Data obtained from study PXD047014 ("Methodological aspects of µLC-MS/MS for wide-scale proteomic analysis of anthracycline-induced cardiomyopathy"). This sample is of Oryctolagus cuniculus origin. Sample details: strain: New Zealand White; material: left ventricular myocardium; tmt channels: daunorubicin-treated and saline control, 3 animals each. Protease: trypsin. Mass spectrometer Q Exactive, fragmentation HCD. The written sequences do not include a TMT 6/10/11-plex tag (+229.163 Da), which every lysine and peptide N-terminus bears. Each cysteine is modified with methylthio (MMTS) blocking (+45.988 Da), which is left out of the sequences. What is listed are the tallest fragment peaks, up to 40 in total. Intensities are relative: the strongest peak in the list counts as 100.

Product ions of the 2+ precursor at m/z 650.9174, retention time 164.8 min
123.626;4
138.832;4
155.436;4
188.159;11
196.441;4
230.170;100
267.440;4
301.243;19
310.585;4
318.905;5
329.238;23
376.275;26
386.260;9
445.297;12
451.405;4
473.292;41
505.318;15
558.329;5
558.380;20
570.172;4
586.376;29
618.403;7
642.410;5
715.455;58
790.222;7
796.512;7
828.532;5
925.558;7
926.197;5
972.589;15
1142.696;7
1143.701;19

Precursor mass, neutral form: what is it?
The neutral mass is 1299.820 Da, from (m/z − 1.00728) × 2.

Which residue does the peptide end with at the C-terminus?
Lysine, K.

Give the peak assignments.
230.170: tag ion
715.455: y4
473.292: b3
586.376: b4
376.275: y1
329.238: b1
558.380: a4
301.243: a1
972.589: y7
505.318: y2
445.297: a3
386.260: b2
925.558: b7
796.512: b6
618.403: y3
828.532: y5

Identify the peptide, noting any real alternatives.
VGSLPLEK
Conf.: 0.99

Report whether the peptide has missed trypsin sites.
There are none.